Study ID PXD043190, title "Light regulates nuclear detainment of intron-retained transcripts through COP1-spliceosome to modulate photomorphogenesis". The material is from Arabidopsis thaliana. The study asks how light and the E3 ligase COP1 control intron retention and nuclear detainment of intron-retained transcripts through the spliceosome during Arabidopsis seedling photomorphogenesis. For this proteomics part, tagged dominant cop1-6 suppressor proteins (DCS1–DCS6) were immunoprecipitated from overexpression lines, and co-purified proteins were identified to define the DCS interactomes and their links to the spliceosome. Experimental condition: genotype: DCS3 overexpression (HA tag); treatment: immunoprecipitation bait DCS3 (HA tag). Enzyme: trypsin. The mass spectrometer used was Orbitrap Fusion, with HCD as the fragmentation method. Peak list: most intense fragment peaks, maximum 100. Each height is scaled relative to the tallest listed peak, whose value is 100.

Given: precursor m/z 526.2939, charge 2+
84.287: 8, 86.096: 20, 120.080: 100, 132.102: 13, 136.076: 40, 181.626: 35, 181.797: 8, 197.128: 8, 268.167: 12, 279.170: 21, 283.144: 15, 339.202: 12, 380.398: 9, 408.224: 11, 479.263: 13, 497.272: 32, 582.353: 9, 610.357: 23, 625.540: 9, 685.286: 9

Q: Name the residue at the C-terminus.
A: Leucine or isoleucine, written L/I.

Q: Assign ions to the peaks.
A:
ion	m/z
y_1	132.102
y_2	279.170
b_2	197.128
b_3	268.167
b_4	339.202
b_6	497.272
b_7	610.357
b_5-18	408.224
b_6-18	479.263
immonium L/I	86.096
immonium F	120.080
immonium Y	136.076

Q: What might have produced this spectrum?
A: PVAASAIYFL
ID confidence: 0.99

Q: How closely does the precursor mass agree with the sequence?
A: That is an error of -1.6 ppm, since the calculated m/z is 526.2948.

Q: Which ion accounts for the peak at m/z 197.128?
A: That's b_2 at m/z 197.128, in other words the first 2 residues (PV), charge 1+.